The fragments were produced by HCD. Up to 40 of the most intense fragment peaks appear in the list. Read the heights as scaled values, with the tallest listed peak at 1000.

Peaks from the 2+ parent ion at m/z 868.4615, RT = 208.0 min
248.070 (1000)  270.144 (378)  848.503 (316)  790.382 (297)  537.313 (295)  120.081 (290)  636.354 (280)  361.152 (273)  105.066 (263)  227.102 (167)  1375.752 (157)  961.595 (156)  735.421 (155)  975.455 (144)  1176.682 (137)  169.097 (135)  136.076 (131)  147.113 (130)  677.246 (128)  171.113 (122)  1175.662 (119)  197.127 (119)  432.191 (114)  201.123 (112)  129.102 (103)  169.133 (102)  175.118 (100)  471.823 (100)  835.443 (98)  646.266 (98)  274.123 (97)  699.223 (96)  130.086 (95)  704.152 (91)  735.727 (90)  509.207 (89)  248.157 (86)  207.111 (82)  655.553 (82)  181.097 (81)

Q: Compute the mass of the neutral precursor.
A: Computed: 1734.908 Da. Method: (m/z − 1.00728) × 2.

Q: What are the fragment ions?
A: 248.070 [b2]; 848.503 [y8]; 636.354 [y6]; 361.152 [b3]; 1375.752 [y13]; 961.595 [y9]; 735.421 [y7]; 147.113 [y1]; 432.191 [b4]; 129.102 [y1-H2O]; 130.086 [y1-NH3]; 248.157 [y2]

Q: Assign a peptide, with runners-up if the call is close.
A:
#1 SC[Carbamidomethyl]IAEDVIIVTSSLTK (firm)

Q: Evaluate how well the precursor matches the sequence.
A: The m/z should be 868.4610 in theory, so the error is +0.6 ppm.

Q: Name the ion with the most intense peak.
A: The ion observed at m/z 248.070 is b2. It represents the first 2 residues (SC), charge 1+.

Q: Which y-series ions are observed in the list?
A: y1, y2, y6, y7, y8, y9 and y13.